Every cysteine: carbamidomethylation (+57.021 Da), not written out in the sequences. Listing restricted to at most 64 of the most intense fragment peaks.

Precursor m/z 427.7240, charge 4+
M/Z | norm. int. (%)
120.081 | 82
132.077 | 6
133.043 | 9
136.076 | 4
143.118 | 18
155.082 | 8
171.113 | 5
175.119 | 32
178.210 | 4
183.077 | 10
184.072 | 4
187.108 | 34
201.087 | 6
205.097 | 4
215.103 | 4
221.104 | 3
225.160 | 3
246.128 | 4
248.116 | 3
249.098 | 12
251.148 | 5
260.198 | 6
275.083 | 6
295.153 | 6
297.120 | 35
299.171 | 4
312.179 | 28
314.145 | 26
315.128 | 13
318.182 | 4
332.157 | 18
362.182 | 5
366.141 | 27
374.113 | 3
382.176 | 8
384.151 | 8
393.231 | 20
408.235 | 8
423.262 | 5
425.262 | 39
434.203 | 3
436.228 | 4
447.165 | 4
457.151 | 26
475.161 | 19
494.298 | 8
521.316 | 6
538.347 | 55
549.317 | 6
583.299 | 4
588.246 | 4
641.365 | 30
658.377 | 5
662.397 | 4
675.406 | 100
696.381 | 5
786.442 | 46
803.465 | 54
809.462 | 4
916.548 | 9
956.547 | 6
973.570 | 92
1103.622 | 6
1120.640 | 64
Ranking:
#1 EANCLFGIQHLIHR (near certain, 99%)
Monoisotopic mass: 1706.8675 Da
Bonds covered: 12 of 13
Protein: Eukaryotic translation initiation factor 4 gamma 3 isoform X1 (LOC113495640, A0A7E5VPR5)
Protein positions: 1742-1755
Species: Trichoplusia ni
Neutral mass: 1706.867 Da
Order not shown by the fragments: E1-A2
Marked peaks: F immonium (120.08) | C(cam) immonium (133.04) | int(GI-CO) (143.12) | int(GI) (171.11) | y1 (175.12) | b2-H2O (183.08) | b2 (201.09) | int(FG) (205.10) | int(HL) (251.15) | int(NC) (275.08) | y2-NH3 (295.15) | b3-H2O (297.12) | int(GIQ) (299.17) | y2 (312.18) | b3 (315.13) | int(LFG) (318.18) | y3-NH3 (408.24) | y3 (425.26) | int(GIQH) (436.23) | a4 (447.17) | b4-H2O (457.15) | b4 (475.16) | y4-NH3 (521.32) | y4 (538.35) | b5 (588.25) | y5-NH3 (658.38) | y5 (675.41) | y6-NH3 (786.44) | y6 (803.47) | y7 (916.55) | y8-NH3 (956.55) | y8 (973.57) | y9-NH3 (1103.62) | y9 (1120.64)

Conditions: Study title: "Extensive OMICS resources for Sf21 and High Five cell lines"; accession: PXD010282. The study's record names Spodoptera frugiperda and Trichoplusia ni. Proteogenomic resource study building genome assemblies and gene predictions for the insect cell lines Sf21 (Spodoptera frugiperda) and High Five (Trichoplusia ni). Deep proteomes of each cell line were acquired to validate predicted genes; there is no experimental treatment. Sample details: strain: High Five; material: cells; extract: tryptic peptides, high pH reversed-phase prefractionated; method: MaxQuant Andromeda peak list, HCD FTMS. Peptides were produced with trypsin as the protease. Processing: isotope clusters collapsed and converted to charge 1; other peaks left as measured.